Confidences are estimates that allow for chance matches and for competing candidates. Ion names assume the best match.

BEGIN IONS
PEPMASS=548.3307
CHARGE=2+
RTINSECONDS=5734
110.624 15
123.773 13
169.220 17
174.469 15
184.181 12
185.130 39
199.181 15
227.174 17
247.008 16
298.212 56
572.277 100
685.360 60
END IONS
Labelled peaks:
572.277 → y5
685.360 → y6
185.130 → b2
298.212 → b3
199.181 → int(LL-CO)
227.174 → int(LL)
Putative peptide: ALLILPDQGR
Est. probability: 90%
PTMs: none
Elemental formula: C49H86N14O14
Precursor mass error: +1.9 ppm
Share of listed intensity explained: 77%
Bond coverage: 4 of 9
From protein: Serine protease inhibitor A3K (Serpina3k, P07759)
Position in protein: 273-282
Taxon: Mus musculus
Measured neutral mass: 1094.647 Da

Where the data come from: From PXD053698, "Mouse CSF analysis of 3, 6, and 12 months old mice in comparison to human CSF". The study's record names Homo sapiens and Mus musculus. The digestion used trypsin. Which instrument and fragmentation? Q Exactive and HCD.